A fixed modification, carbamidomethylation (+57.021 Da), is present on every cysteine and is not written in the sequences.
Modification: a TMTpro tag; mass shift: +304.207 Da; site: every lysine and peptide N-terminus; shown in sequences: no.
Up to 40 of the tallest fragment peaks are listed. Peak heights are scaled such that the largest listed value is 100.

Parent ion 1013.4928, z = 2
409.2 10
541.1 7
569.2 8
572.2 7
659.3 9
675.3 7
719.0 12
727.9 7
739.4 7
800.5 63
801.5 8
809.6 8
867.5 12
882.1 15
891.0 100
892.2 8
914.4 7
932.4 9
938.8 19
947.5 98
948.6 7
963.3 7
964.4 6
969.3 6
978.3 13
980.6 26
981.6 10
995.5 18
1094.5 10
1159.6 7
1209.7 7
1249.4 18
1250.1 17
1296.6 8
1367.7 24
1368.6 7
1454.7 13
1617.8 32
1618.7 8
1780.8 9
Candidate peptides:
#1 AAEYQLNDSASYYLN: 99%
Mods: only the fixed ones
Chemical formula: C84[13C]7H133N19[15N]2O31
Calculated mass: 2024.9652 Da
Explained intensity: 33%
Backbone bonds with an ion: 10 of 14
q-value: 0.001
Protein: Guanine nucleotide-binding protein G(t) subunit alpha-2 (GNAT2, P19087)
Taxon: Homo sapiens
Precursor neutral mass: 2024.971 Da
Cleavage: one end was not made by the enzyme
What each peak is:
409.2  y3
572.2  y4
659.3  y5
739.4  b4
867.5  b5
914.4  y8-18
932.4  y8
980.6  b6
981.6  b6 isotope
1094.5  b7
1159.6  y10
1209.7  b8
1296.6  b9
1367.7  b10
1368.6  b10 isotope
1454.7  b11
1617.8  b12
1618.7  b12 isotope
1780.8  b13

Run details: The sample was sourced from Homo sapiens. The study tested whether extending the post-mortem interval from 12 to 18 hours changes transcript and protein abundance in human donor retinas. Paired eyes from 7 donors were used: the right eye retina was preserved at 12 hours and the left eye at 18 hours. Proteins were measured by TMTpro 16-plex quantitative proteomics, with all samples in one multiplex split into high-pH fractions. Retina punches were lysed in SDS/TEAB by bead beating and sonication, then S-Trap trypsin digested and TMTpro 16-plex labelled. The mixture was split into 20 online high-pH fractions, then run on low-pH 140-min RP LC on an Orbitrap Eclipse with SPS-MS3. Recorded for this sample: material: retina (macular punch inferior to fovea); mixed in multiplex: post-mortem interval 12 h and 18 h, 7 donors; fraction: high pH fraction 20% acetonitrile. Digestion enzyme: trypsin. Measured on Orbitrap Eclipse (CID). Fragment tolerance: 0.5 m/z.